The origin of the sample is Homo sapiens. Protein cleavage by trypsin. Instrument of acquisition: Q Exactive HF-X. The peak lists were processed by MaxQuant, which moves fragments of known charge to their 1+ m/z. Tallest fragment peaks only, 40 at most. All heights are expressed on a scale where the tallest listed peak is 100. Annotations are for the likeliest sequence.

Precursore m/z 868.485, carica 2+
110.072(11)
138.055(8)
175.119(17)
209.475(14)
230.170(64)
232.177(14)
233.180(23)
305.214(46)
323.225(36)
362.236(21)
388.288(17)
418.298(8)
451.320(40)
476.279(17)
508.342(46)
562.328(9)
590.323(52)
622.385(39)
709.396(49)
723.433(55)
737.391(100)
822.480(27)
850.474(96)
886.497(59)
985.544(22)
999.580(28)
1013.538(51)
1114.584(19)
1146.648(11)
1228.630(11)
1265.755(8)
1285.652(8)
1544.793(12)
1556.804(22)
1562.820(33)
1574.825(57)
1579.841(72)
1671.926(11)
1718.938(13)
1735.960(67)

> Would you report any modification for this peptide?
Yes, specifically a TMTpro tag on the N-terminus and a TMTpro tag on K10.

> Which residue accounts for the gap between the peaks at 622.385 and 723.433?
Here the gap is 101.048, a match for threonine (T) with its residue mass of 101.048.

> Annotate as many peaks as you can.
451.320	y1 +K[TMTpro]
508.342	y2 +G
622.385	y3 +N
723.433	y4 +T
886.497	y5 +Y
999.580	y6 +L
1146.648	y7 +F
362.236	b1 +[TMTpro]-G
476.279	b2 +N
590.323	b3 +N
737.391	b4 +F
850.474	b5 +L
1013.538	b6 +Y
1114.584	b7 +T
1228.630	b8 +N
1285.652	b9 +G
562.328	a3
709.396	a4
822.480	a5
985.544	a6
1735.960	precursor
305.214	whole tag

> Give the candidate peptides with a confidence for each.
[TMTpro]-GNNFLYTNGK[TMTpro], probability 99%